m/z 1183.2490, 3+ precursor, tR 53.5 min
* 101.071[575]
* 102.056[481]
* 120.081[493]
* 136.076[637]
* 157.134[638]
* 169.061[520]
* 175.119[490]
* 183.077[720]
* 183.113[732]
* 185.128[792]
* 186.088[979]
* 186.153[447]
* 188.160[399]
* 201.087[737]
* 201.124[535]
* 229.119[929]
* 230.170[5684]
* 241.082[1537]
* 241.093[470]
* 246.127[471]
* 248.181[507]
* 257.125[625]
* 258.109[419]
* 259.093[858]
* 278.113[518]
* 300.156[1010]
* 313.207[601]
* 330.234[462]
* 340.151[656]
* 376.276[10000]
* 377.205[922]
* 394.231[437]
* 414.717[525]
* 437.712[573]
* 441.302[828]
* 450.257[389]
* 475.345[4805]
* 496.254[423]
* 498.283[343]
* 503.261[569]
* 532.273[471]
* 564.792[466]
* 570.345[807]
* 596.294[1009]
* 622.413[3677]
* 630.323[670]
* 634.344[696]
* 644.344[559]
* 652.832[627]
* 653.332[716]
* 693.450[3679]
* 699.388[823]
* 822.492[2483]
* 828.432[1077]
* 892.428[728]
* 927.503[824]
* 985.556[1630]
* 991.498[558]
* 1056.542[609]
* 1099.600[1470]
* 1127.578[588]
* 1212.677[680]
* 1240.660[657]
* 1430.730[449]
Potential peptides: {"M[+15.9949]K[+229.1629]EEEVEALLAGQEDSNGC[+57.0215]INYEAFVK[+229.1629]": "99%"}
Modified residues: oxidation on M1, a TMT 6/10/11-plex tag on K2, carbamidomethylation on C19 and a TMT 6/10/11-plex tag on K27; Calculated monoisotopic mass: 3546.7264 Da; Explained intensity: 83%; Observed mass: 3546.725 Da; Residues whose order the peaks leave open: M1-E3, E7-A8, L10-C19
Identified fragments: 101.071 (imm(Q)), 102.056 (imm(E)), 120.081 (imm(F)), 136.076 (imm(Y)), 157.134 (int. AL-CO), 183.077 (int. EA-H2O), 185.128 (int. AL), 186.088 (int. GQ), 201.087 (int. EA), 201.124 (int. EV-CO), 229.119 (int. EV), 230.170 (whole tag), 241.082 (int. EE-H2O), 257.125 (int. AGQ), 258.109 (int. QE), 259.093 (int. EE), 278.113 (int. NY), 300.156 (int. VEA), 376.276 (y1+), 437.712 (b5-H2O++), 441.302 (b2-CH4SO+), 475.345 (y2+), 496.254 (b6++), 570.345 (b3-CH4SO+), 596.294 (b8++), 622.413 (y3+), 634.344 (b3+), 652.832 (b9++), 653.332 (b9++ isotope), 693.450 (y4+), 699.388 (b4-CH4SO+), 822.492 (y5+), 828.432 (b13-H2O++), 892.428 (b5+), 927.503 (b6-CH4SO+), 985.556 (y6+), 991.498 (b6+), 1056.542 (b7-CH4SO+), 1099.600 (y7+), 1127.578 (b8-CH4SO+), 1212.677 (y8+), 1240.660 (b9-CH4SO+)

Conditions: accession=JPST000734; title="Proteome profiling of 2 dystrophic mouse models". The origin of the sample is Mus musculus. Recorded for this sample: strain: C57BL/6 background; material: tibialis anterior muscle; health: mixed: healthy and Duchenne muscular dystrophy models; time: 80 weeks of age; multiplexed genotypes: wild type, mdx, mdx52 (3 mice each); fraction: IEF fraction 22. Peptides were generated by digestion with trypsin. Spectra from Q Exactive, fragmentation method HCD.